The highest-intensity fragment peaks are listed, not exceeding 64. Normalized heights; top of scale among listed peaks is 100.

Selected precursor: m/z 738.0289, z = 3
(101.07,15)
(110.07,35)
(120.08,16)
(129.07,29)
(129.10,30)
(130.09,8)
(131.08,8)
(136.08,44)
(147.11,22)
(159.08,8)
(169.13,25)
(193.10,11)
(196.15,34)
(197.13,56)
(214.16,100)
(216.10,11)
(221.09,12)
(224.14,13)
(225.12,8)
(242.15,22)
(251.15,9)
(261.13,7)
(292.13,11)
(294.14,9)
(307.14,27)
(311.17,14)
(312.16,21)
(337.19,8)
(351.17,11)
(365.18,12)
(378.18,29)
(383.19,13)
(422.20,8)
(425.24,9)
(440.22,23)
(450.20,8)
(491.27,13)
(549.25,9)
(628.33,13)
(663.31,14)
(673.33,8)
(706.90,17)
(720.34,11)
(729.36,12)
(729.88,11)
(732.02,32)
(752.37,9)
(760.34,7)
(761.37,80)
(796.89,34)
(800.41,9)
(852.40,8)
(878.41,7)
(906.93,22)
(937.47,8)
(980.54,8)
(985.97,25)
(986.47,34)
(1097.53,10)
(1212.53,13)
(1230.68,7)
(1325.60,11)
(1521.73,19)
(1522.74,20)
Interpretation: QISAGYAPVLDC(cam)HTAHIAC(cam)K
How sure: 99%
Modified residues: carbamidomethylation on C12 and carbamidomethylation on C19
Chemical formula: C95H150N28O29S2
Theoretical neutral mass: 2211.0565 Da
Error: +3.8 ppm
Explained intensity: 84%
Bonds covered: 15 of 19
Order not fixed by the main ion series: Q1-I2, S3-A4, P8-V9, T14-A15
Fragment ions: 101.07 is a1, 110.07 is imm(H), 129.07 is internal-AG, 129.10 is y1-H2O, 130.09 is y1-NH3, 131.08 is internal-SA-CO, 136.08 is imm(Y), 147.11 is y1, 159.08 is internal-SA, 169.13 is internal-PV-CO, 193.10 is internal-GY-CO, 197.13 is internal-PV, 214.16 is a2, 216.10 is internal-SAG, 221.09 is internal-GY, 224.14 is b2-H2O, 225.12 is b2-NH3, 242.15 is b2, 251.15 is internal-HI, 292.13 is internal-AGY, 307.14 is y2, 311.17 is b3-H2O, 312.16 is b3-NH3, 378.18 is y3, 383.19 is b4-NH3, 425.24 is internal-PVLD, 440.22 is b5-NH3, 491.27 is y4, 549.25 is y9++, 628.33 is y5, 663.31 is y11++, 673.33 is b7-H2O, 732.02 is p-H2O+++, 752.37 is y13-H2O++, 761.37 is y13++, 796.89 is y14++, 800.41 is y7, 852.40 is b16-H2O++, 878.41 is y15++, 906.93 is y16++, 937.47 is y8, 985.97 is y18++, 986.47 is y18++ iso1, 1212.53 is y10, 1325.60 is y11, 1521.73 is y13, 1522.74 is y13 iso1

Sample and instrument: The sample was prepared from Homo sapiens. Sample details: material: cells; extract: HLA class I bound peptides (immunoprecipitation); fraction: SCX fraction 3. Fragment ions were generated by HCD.